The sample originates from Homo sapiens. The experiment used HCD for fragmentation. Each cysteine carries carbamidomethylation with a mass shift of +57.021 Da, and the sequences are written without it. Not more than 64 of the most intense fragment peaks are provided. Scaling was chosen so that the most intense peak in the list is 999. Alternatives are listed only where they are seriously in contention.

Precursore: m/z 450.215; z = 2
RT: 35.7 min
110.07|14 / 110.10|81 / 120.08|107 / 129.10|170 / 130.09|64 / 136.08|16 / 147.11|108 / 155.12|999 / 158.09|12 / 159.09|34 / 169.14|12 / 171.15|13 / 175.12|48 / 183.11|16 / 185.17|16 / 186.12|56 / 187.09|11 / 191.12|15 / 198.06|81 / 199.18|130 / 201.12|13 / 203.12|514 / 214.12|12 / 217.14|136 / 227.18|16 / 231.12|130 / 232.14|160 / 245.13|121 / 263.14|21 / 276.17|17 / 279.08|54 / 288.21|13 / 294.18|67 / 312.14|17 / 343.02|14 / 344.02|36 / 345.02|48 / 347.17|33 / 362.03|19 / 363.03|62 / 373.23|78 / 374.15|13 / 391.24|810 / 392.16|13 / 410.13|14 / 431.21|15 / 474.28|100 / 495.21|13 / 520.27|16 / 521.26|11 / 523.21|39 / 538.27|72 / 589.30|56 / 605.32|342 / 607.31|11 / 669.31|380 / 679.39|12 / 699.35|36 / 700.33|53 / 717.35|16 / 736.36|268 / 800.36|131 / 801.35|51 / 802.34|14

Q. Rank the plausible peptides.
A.
  VMMM(ox)PFK	0.99

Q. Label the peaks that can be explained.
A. 120.08 immonium F, 129.10 y1-H2O, 130.09 y1-NH3, 147.11 y1, 203.12 a2, 231.12 b2, 276.17 y2-H2O, 294.18 y2, 373.23 y3-H2O, 391.24 y3, 392.16 y6-NH3(2+), 410.13 internal MMM(ox), 474.28 y4-CH4SO, 523.21 internal MM(ox)PF, 538.27 y4, 605.32 y5-CH4SO, 669.31 y5, 736.36 y6-CH4SO, 800.36 y6